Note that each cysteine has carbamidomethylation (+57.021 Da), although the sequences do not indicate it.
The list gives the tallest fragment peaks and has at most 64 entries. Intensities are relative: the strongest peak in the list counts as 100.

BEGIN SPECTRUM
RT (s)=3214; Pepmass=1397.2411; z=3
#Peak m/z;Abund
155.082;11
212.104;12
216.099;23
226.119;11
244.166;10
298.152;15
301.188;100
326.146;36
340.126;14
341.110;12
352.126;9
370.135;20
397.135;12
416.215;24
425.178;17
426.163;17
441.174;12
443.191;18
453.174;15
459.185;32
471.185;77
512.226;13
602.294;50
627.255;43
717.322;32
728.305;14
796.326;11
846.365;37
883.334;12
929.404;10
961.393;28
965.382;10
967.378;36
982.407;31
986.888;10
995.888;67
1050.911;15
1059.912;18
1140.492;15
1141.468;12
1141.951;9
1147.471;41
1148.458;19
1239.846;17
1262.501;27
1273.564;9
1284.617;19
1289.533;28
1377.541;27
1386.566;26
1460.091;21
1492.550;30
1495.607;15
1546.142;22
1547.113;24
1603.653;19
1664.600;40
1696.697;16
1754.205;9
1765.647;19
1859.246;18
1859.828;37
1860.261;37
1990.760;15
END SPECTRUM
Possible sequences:
* [Acetyl]-NTNTPNNWDTAFGHPQAYQGPATGDDDDWDEDWDGPK: 99%
Modifications: acetylation on the N-terminus
Mass error: +2.6 ppm
Matched intensity: 64%
Bonds covered: 24 of 36
From protein: Sorting nexin-9 (SNX9, Q9Y5X1)
Position in protein: 137-173
Taxon: Homo sapiens
Order taken from the database: N1-T4, P5-N7, G13-H14, P15-Y18, P21-A22, G24-D25, P36-K37
What each peak is: 244.166 (y2) | 301.188 (y3) | 416.215 (y4) | 602.294 (y5) | 717.322 (y6) | 846.365 (y7) | 961.393 (y8) | 1147.471 (y9) | 1262.501 (y10) | 1377.541 (y11) | 1492.550 (y12) | 1664.600 (y14) | 1765.647 (y15) | 883.334 (y15++) | 967.378 (y17++) | 1990.760 (y18) | 995.888 (y18++) | 1059.912 (y19++) | 1289.533 (y23++) | 1386.566 (y25++) | 1460.091 (y26++) | 1495.607 (y27++) | 1546.142 (y28++) | 1603.653 (y29++) | 1696.697 (y30++) | 1859.246 (y33++) | 986.888 (y18-H2O++) | 1050.911 (y19-H2O++) | 155.082 (int. GP) | 212.104 (int. PN) | 216.099 (int. TN) | 226.119 (int. PQ) | 326.146 (int. PNN) | 512.226 (int. PNNW) | 627.255 (int. PNNWD) | 728.305 (int. PNNWDT)

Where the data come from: The sample analysed here came from Homo sapiens. Cleaved with trypsin. Tandem mass spectra were obtained by HCD.